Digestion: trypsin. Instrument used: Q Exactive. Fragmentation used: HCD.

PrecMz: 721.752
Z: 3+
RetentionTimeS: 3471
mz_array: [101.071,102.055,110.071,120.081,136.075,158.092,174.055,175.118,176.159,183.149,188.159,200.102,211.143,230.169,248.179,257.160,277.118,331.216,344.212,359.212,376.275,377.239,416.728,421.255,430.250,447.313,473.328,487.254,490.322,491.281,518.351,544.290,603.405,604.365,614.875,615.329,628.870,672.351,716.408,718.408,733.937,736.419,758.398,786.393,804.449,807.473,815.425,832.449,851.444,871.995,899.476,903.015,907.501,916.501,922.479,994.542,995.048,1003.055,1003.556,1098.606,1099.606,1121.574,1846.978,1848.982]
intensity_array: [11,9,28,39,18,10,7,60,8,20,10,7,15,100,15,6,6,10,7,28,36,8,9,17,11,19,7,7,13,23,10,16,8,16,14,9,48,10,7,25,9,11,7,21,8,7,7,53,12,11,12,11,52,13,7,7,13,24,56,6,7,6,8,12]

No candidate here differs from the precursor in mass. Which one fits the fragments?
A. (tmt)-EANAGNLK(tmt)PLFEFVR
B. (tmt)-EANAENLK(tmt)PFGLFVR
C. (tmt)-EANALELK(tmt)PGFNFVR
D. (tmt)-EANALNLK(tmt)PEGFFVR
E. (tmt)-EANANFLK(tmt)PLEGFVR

Choice A ((tmt)-EANAGNLK(tmt)PLFEFVR).

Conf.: 0.99
Matched peaks: 102.06 is Imm-E | 120.08 is Imm-F | 158.09 is y1-NH3 | 175.12 is y1 | 230.17 is whole tag | 257.16 is y2-NH3 | 331.22 is a1 | 359.21 is b1 | 421.26 is y3 | 430.25 is b2 | 487.25 is internal PLFE | 544.29 is b3 | 615.33 is b4 | 628.87 is b8++ | 672.35 is b5 | 733.94 is b10++ | 758.40 is a6 | 786.39 is b6 | 807.47 is b11++ | 872.00 is b12++ | 899.48 is b7 | 903.02 is y14++ | 907.50 is y7